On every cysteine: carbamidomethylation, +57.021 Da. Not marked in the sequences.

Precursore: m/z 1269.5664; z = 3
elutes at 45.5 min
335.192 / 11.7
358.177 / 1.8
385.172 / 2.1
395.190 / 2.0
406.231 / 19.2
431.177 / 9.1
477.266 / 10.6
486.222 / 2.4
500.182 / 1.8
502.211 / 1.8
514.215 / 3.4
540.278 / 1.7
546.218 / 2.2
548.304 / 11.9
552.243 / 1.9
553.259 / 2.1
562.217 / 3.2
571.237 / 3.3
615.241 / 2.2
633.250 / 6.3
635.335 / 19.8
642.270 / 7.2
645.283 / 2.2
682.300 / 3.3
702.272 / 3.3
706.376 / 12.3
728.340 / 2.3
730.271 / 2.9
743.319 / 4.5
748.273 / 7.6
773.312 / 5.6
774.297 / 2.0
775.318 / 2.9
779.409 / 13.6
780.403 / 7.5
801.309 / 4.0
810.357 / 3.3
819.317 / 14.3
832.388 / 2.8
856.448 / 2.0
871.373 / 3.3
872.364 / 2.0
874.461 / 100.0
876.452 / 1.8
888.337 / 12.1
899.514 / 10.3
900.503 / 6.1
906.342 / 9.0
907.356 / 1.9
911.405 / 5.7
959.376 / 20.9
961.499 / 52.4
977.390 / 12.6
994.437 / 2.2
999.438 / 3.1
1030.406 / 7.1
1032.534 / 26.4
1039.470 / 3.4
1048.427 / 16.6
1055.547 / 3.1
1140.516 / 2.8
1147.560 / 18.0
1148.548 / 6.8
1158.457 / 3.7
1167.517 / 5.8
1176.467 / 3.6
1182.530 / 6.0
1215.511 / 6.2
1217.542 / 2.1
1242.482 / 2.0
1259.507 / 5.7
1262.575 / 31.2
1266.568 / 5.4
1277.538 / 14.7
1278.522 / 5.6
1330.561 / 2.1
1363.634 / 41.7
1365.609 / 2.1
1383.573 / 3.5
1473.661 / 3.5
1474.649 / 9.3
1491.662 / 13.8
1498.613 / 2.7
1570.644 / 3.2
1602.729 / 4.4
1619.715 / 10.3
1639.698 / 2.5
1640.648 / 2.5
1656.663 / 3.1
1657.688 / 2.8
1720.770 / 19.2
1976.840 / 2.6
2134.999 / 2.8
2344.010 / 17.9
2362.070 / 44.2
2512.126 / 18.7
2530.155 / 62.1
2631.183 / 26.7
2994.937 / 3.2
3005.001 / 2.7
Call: SDVEMADASAAQTPAPESAEQTQQTDDASPAASAAATSK, near certain, 99%
Elemental formula: C152H244N44O68S
Calculated mass: 3805.6708 Da
From protein: PWWP domain-containing protein (SMACR_04341, A0A8S9A1I4)
Residues: 105-143
Species: Sordaria macrospora
Order not shown by the fragments: S1-E4, P14-A15, P16-Q24, P30-A31, T37-K39
Peak identities: 335.192 y3 | 385.172 internal APES | 395.190 internal PAPE | 406.231 y4 | 431.177 b4 | 477.266 y5 | 514.215 internal PESAE | 548.304 y6 | 553.259 internal PAPESA | 562.217 b5 | 615.241 b6-H2O | 633.250 b6 | 635.335 y7 | 642.270 internal PESAEQ | 706.376 y8 | 730.271 b7-H2O | 748.273 b7 | 801.309 b8-H2O | 819.317 b8 | 856.448 y10-H2O | 874.461 y10 | 888.337 b9-H2O | 906.342 b9 | 959.376 b10-H2O | 961.499 y11 | 977.390 b10 | 1030.406 b11-H2O | 1032.534 y12 | 1048.427 b11 | 1147.560 y13 | 1158.457 b12-H2O | 1176.467 b12 | 1259.507 b13-H2O | 1262.575 y14 | 1277.538 b13 | 1363.634 y15 | 1473.661 y16-H2O | 1474.649 y16-NH3 | 1602.729 y17-NH3 | 2362.070 y24 | 2512.126 y26-H2O | 2530.155 y26 | 2631.183 y27

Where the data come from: The specimen is from Sordaria macrospora. Recorded for this sample: strain: R19027 (wild type); genotype: wild type; genome: PRJNA391581; material: mycelium; time: 7 days; medium: BMM liquid medium; method: trypsin digestion, pH 8. The enzyme used for digestion was trypsin.